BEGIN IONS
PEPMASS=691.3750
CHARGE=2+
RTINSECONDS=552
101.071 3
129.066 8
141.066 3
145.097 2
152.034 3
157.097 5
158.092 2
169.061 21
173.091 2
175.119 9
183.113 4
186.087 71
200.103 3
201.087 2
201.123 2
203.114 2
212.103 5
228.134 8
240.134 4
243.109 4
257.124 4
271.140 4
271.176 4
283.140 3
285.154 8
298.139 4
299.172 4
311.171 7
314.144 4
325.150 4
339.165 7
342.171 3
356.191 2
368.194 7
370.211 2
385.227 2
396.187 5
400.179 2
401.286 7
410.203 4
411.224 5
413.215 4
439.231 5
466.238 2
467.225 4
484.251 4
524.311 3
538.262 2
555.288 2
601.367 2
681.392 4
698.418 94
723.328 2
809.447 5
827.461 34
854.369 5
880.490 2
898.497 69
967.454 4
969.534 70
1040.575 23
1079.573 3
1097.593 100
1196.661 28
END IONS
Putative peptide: GQVGAAAEPAELIR - confident, 99%
Chemical formula: C59H100N18O20; Calculated mass: 1380.7361 Da; Intensity explained: 87%; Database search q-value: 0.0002; Measured neutral mass: 1380.735 Da; Order not shown by the fragments: G1-Q2, A10-E11
Fragment annotation:
* 175.12 = y1
* 401.29 = y3
* 601.37 = y5
* 698.42 = y6
* 827.46 = y7
* 898.50 = y8
* 969.53 = y9
* 1040.58 = y10
* 1097.59 = y11
* 1196.66 = y12
* 186.09 = b2
* 285.15 = b3
* 413.22 = b5
* 484.25 = b6
* 555.29 = b7
* 271.18 = y2-NH3
* 681.39 = y6-NH3
* 809.45 = y7-H2O
* 880.49 = y8-H2O
* 1079.57 = y11-H2O
* 169.06 = b2-NH3
* 325.15 = b4-NH3
* 396.19 = b5-NH3
* 466.24 = b6-H2O
* 467.23 = b6-NH3
* 538.26 = b7-NH3
* 158.09 = a2
* 129.07 = internal GA
* 157.10 = internal VG
* 173.09 = internal AE-CO
* 200.10 = internal GAA
* 201.09 = internal AE
* 228.13 = internal QV
* 271.14 = internal GAAA
* 298.14 = internal AEP
* 299.17 = internal VGAA
* 356.19 = internal QVGA
* 411.22 = internal PAEL
* 101.07 = imm(Q)

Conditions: Digestion: trypsin. Instrument: Orbitrap Fusion Lumos.